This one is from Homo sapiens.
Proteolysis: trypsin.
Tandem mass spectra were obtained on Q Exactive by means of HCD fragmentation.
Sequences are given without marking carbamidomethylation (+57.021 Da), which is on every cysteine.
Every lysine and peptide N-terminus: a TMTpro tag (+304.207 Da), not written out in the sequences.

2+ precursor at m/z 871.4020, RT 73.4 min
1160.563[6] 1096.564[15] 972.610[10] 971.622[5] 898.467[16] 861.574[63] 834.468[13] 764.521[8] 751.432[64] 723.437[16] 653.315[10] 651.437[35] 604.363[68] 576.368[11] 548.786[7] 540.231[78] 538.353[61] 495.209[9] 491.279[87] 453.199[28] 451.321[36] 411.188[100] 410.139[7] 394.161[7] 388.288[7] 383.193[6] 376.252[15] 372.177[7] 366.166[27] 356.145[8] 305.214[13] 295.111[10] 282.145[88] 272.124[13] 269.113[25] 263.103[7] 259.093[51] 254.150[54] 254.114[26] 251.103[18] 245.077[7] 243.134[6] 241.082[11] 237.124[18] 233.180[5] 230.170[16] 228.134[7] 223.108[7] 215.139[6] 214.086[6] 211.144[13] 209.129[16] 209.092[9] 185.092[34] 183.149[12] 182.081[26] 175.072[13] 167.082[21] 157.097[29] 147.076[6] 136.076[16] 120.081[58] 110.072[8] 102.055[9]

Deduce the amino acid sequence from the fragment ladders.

The precursor sits at m/z 871.4020 with charge 2+, so the neutral mass is 1740.789 Da.

With water plus a proton (19.018) as the starting point, the y ladder from the C-terminus reads:
y1 182.081: +163.063 = Y
y2 269.113: +87.032 = S
y3 356.145: +87.032 = S
y4 453.199: +97.054 = P
Mass difference, last y ion to MH+: 1288.60 = residues left unassigned

The b ladder begins at 1.007 (a proton) and is read from the N-terminus:
b1 376.252: +375.245 = A with the terminal +304.21
b2 491.279: +115.027 = D
b3 604.363: +113.084 = L/I
b4 751.432: +147.069 = F
b5 898.467: +147.035 = M(+15.99)
b7 1160.563: +262.096 = tentatively D + F, or M + M, order unknown

Joining the ladders at b 1160.563 and y 453.199: 129.04 = E

From these steps alone: ADLFM[+15.9949]{262.096}EPSSY. L stands for leucine or isoleucine, which have the same mass.

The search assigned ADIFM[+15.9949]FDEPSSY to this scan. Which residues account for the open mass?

FD weighs 262.095, for the gap of 262.096.
The whole peptide comes to 1740.788 Da, against 1740.789 measured.

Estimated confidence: 99%
Fragment annotation: E immonium = 102.06; F immonium = 120.08; Y immonium = 136.08; y1 = 182.08; y2-H2O = 251.10; int. PSS-H2O = 254.11; y2 = 269.11; int. PSS = 272.12; cleaved tag = 305.21; y3 = 356.15; b1 = 376.25; int. M[+15.9949]FD = 410.14; y4 = 453.20; b2 = 491.28; a3 = 576.37; b3 = 604.36; a4 = 723.44; b4 = 751.43; b5-CH4SO = 834.47; b5 = 898.47; b7-CH4SO = 1096.56; b7 = 1160.56